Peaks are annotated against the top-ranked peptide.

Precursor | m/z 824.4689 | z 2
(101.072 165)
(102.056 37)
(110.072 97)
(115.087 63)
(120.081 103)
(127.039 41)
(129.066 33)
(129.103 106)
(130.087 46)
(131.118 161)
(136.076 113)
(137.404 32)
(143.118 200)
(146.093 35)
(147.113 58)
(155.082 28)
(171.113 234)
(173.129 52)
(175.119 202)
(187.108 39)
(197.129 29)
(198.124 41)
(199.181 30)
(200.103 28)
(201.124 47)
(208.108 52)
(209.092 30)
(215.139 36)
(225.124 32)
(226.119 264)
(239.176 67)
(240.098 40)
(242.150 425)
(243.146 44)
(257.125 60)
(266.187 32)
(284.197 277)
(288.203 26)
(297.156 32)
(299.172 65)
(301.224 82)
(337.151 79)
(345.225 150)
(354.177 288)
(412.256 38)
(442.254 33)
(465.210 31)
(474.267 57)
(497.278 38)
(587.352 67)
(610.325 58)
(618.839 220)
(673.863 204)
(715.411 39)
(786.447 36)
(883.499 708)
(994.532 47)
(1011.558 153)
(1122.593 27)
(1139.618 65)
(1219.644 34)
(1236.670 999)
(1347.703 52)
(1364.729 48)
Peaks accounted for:
imm(Q) 101.072
imm(E) 102.056
a2 143.118
b2 171.113
y1 175.119
int QP-CO 198.124
int AQ 200.103
int QP 226.119
int IQ 242.150
int QQ 257.125
b3-H2O 266.187
b3 284.197
y2 288.203
int QPA 297.156
y3 345.225
int QPQ 354.177
b4 412.256
y8++ 442.254
y4 474.267
y9-H2O++ 497.278
y5 587.352
y11-NH3++ 610.325
y11++ 618.839
y12-H2O++ 673.863
y6 715.411
y7 786.447
y8 883.499
y9-NH3 994.532
y9 1011.558
y10-NH3 1122.593
y10 1139.618
y11-NH3 1219.644
y11 1236.670
y12-NH3 1347.703
y12 1364.729
Best candidate: GIIQPQQPAQLEGIR, 99%
Calculated mass: 1646.9104 Da | Matched intensity: 76% | Backbone bonds with an ion: 13 of 14 | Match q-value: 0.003 | Precursor neutral mass: 1646.923 Da

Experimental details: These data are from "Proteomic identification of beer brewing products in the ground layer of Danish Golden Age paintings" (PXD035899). Palaeoproteomic analysis of the ground layer of canvas paintings from the Danish Golden Age, to identify the protein-based materials used. Samples from ten paintings were digested and measured by LC-MS/MS alongside laboratory blanks, and the data were also processed with a metabolomics workflow. Recorded for this sample: material: painting ground layer (canvas). Protein digestion was performed with trypsin. Data were collected with HCD fragmentation on Q Exactive HF.